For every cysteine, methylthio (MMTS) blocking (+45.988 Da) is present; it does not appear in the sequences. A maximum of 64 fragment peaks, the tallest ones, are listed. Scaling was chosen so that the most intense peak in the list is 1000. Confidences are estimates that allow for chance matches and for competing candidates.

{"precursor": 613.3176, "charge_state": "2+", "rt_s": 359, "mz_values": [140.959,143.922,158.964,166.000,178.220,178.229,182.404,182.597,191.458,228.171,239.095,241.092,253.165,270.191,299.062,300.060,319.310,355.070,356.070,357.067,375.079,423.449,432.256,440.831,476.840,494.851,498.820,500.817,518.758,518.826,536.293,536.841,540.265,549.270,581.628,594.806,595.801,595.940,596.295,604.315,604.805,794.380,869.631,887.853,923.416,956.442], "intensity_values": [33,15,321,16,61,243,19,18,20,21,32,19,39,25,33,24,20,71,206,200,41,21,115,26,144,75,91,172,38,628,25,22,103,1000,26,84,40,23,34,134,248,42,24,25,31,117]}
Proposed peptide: LRHEEEERK, 0.95
Modifications: none
Formula: C50H84N18O18
Calculated mass: 1224.6211 Da
Explained intensity: 18%
Cleavages seen: 5 of 8
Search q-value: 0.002
From protein: GRB10-interacting GYF protein 2 (Gigyf2, Q6Y7W8)
Precursor neutral mass: 1224.621 Da
Residues whose order the peaks leave open: L1-R2, H3-E4
Annotated peaks:
m/z 253.165: b2-NH3+
m/z 270.191: b2+
m/z 432.256: y3+
m/z 536.293: b4+
m/z 540.265: b8++
m/z 604.315: prec-H2O++
m/z 604.805: prec-NH3++
m/z 794.380: b6+
m/z 923.416: b7+
m/z 956.442: y7+

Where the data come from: Species: Mus musculus. The sample: strain: TSGFP trophoblast stem cell line; material: trophoblast stem cells; genotype: Tbl1x-3xFlag overexpression; treatment: PD0325901; dose: 3 µM; extract: anti-FLAG co-immunoprecipitation of nuclear extract, on-bead digest; method: Orbitrap Fusion Lumos. The digesting enzyme was trypsin. Fragmentation | HCD.